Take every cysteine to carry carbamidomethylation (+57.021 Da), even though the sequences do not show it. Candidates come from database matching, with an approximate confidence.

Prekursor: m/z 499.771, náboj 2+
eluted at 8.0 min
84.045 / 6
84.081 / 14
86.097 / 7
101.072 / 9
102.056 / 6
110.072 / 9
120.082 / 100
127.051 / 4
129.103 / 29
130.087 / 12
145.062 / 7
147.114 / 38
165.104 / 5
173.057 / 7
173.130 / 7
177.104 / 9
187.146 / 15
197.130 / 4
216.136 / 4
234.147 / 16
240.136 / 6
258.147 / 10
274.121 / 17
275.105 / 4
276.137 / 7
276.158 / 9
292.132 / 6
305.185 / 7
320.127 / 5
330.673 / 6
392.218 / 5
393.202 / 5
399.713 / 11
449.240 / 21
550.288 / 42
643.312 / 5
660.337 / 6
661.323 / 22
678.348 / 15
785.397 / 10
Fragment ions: {"imm(Q-NH3)": 84.045, "imm(K-NH3)": 84.081, "imm(L/I)": 86.097, "imm(Q)": 101.072, "imm(H)": 110.072, "y1-H2O": 129.103, "y1-NH3": 130.087, "y1": 147.114, "a2": 173.130, "y7++": 399.713}
Best match: SLHLDSQAK [0.70]; or anything else [0.30]

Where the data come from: Taxonomy: Saccharomyces cerevisiae. Conditions of this sample: method: nano C18 LC, Orbitrap Fusion DDA, label-free. Protease used: trypsin. The method of fragmentation was HCD.